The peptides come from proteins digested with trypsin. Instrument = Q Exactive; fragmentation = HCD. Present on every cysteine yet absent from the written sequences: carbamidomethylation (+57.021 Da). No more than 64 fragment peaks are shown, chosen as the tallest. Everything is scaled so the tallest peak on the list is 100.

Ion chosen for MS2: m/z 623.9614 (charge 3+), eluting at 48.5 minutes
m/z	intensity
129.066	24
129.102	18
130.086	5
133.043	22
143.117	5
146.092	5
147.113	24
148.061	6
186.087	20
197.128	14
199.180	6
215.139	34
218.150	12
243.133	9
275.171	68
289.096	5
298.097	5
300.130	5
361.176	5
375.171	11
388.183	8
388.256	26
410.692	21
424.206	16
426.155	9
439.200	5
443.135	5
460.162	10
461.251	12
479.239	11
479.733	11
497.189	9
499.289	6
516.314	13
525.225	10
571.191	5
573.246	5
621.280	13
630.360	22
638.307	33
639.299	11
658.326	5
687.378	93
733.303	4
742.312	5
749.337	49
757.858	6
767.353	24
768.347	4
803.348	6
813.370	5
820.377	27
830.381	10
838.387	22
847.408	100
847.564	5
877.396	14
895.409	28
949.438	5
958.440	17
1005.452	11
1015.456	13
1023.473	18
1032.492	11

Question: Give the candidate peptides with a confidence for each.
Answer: EIVHCQAGQCGNQIGAK - 0.99

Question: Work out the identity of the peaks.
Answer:
847.408,y8
687.378,y7
275.171,y3
749.337,b6-H2O
215.139,a2
895.409,b8
820.377,b7-H2O
388.256,y4
767.353,b6
147.113,y1
129.066,internal-AG
630.360,y6
133.043,Imm-C(cam)
838.387,b7
410.692,b7-H2O++
186.087,internal-GQ
129.102,y1-H2O
1023.473,b9
958.440,y9-NH3
424.206,y8++
877.396,b8-H2O
621.280,b5-H2O
1015.456,y10-NH3
516.314,y5
461.251,b4-H2O
218.150,y2
1005.452,b9-H2O
375.171,b6-H2O++
1032.492,y10
460.162,internal-QCGN
830.381,y8-NH3
525.225,internal-VHCQ
426.155,internal-HCQ
497.189,internal-HCQA
243.133,b2
499.289,y5-NH3
300.130,internal-GNQ
439.200,b8-H2O++
298.097,internal-HC
130.086,y1-NH3
289.096,internal-CQ
733.303,b13-NH3++

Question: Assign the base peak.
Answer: At m/z 847.408: y8, corresponding to the last 8 residues (CGNQIGAK), charge 1+.